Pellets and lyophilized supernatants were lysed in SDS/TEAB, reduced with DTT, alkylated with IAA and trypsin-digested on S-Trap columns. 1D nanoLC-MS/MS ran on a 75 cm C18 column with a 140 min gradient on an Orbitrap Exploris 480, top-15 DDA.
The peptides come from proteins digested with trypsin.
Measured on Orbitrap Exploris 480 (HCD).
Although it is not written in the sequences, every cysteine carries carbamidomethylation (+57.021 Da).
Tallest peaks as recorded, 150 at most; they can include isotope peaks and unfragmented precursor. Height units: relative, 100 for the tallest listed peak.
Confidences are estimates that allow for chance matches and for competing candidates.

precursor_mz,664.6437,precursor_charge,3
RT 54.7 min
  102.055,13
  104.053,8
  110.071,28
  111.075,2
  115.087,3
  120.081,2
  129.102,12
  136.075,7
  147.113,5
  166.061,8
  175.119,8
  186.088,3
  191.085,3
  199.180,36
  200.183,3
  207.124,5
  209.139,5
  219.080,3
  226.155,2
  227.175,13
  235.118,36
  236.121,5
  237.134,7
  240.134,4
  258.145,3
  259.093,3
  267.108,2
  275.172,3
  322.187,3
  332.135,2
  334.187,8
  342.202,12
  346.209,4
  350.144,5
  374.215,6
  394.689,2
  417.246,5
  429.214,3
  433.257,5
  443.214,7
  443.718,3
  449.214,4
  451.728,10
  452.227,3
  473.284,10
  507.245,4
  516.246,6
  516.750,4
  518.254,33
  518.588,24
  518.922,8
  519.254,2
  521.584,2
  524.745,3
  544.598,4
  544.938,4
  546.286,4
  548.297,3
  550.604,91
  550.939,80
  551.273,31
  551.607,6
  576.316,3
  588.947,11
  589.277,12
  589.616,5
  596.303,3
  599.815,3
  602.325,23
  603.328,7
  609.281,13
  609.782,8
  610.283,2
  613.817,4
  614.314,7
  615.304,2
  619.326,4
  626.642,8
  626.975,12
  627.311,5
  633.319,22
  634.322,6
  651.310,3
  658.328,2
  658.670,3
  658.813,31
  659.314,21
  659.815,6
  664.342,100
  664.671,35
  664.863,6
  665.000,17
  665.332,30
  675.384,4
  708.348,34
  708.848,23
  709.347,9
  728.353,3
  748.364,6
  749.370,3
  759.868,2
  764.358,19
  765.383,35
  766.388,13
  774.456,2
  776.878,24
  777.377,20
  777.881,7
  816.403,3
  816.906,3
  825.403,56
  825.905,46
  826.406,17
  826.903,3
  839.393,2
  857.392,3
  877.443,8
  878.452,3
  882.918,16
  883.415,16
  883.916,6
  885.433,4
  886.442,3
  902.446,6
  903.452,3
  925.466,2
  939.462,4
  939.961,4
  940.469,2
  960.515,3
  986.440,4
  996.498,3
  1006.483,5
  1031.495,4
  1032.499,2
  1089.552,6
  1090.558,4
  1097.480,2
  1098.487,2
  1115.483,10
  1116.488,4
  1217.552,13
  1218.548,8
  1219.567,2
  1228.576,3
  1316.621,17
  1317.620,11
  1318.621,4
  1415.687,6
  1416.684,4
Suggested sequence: EKENINEEELMSEAAQK
Probability: 0.99
Other contenders: none
PTMs: none
Calculated monoisotopic mass: 1990.9154 Da
Mass error: -3.0 ppm
Explained intensity: 11%
Protein: Protein GrpE (grpE, A0A412XUZ5)
Position in protein: 19-35
Observed mass: 1990.909 Da
Order not fixed by the main ion series: E1-K2, E3-I5
Explained peaks:
- a1, 102.055
- imm M, 104.053
- y1-H2O, 129.102
- y1, 147.113
- b2-H2O, 240.134
- b2, 258.145
- y2, 275.172
- y3, 346.209
- y4, 417.246
- y5, 546.286
- b5-H2O, 596.303
- b5, 614.314
- y6-H2O, 615.304
- y6, 633.319
- y6 M+1, 634.322
- b6, 728.353
- y7, 764.358
- b7-H2O, 839.393
- b7, 857.392
- y8, 877.443
- y8 M+1, 878.452
- b8, 986.440
- y9, 1006.483
- b9-H2O, 1097.480
- b9-H2O M+1, 1098.487
- b9, 1115.483
- b9 M+1, 1116.488
- b10, 1228.576
Probable co-eluting peptide: ILDPHVVGEEHYEVAQR [z=3] - y1 175.119, b2 227.175, b3 342.202, y3 374.215, y4 473.284, b5 576.316, y5 602.325, b6 675.384, y6 765.383, y7 902.446, b9 960.515, y8 1031.495, b10 1089.552, y10 1217.552, y11 1316.621, y12 1415.687